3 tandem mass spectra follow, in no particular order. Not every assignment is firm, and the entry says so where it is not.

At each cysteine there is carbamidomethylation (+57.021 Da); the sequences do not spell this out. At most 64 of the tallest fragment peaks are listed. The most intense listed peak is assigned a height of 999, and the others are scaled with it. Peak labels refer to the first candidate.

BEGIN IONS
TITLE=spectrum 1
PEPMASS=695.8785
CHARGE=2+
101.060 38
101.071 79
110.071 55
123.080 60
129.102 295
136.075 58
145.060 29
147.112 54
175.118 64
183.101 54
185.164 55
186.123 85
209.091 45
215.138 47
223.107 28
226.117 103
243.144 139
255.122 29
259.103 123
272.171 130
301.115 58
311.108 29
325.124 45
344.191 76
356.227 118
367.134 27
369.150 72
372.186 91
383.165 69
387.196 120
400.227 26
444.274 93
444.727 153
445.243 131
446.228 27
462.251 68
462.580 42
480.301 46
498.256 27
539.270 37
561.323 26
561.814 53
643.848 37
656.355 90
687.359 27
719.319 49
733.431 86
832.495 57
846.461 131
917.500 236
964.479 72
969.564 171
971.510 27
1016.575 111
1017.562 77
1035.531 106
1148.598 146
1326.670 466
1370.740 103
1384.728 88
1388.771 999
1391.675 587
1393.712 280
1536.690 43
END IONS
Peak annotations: nothing assigned
Candidates, best first: none found

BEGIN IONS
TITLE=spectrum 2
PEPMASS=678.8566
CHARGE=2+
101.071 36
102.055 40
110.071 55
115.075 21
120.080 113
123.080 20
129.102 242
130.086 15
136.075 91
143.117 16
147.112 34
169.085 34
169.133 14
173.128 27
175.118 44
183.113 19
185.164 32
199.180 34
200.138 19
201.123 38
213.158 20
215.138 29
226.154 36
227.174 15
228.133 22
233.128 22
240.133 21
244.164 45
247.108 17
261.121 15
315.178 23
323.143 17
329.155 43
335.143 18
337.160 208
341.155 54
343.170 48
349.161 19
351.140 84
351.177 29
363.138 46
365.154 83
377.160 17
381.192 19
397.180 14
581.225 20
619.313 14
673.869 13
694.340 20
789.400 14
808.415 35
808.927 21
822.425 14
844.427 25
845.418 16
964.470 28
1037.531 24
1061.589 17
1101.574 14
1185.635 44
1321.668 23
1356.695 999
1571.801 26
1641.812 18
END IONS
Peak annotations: y1 at 175.118, y7-NH3 at 822.425, b7-H2O at 808.415, imm(E) at 102.055
Candidates, best first:
#1 KLM[Oxidation]ENPPREAR (toss-up, 45%)

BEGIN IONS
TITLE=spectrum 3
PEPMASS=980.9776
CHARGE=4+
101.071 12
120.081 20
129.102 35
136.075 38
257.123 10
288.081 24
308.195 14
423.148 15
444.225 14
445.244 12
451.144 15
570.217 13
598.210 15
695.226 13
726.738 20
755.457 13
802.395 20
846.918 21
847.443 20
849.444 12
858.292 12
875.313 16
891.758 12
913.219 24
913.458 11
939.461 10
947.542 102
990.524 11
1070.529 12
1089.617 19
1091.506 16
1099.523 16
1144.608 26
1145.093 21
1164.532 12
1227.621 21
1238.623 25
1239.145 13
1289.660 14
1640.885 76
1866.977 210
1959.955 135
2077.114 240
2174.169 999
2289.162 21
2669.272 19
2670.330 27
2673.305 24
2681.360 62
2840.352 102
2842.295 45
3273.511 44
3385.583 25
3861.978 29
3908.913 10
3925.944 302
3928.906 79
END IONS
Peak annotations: y9 at 947.542, y15 at 1640.885, y17 at 1866.977, y19 at 2077.114, y20 at 2174.169, y21 2+ at 1144.608, b3 at 288.081, b4 at 451.144, b5 at 598.210, b7 at 875.313, b6-NH3 at 695.226, b7-NH3 at 858.292, a4 at 423.148, a5 at 570.217, int. QQ at 257.123, int. PPL at 308.195, imm(Q) at 101.071, imm(F) at 120.081, imm(Y) at 136.075
Candidates, best first:
#1 GDDYFNYNVQQTSTNPPLPEPGYFTKPPLVAHASR (very likely, 90%)
Modified residues: none | Calculated monoisotopic mass: 3919.8806 Da | Precursor mass error: +0.2 ppm | Protein: E3 SUMO-protein ligase RanBP2 (Ranbp2, Q9ERU9) | Residues whose order the peaks leave open: G1-D3, N6-Y7, N8-T14, P17-L18, P19-E20, P21-K26, P27-R35

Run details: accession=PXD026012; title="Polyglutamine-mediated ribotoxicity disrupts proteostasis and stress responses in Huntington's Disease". Organisms in this study: Homo sapiens and Mus musculus. The study asks how polyglutamine-expanded huntingtin disrupts translation, leading to ribosome pausing, collisions and eIF5A depletion in Huntington's disease models. Proteomics was done on isolated polysomes, including RNase-digested polysomes, and on detergent-resistant aggregate fractions from HD mouse brain and cultured cells. Proteins were digested with trypsin. Processing: isotope clusters collapsed and converted to charge 1; other peaks left as measured.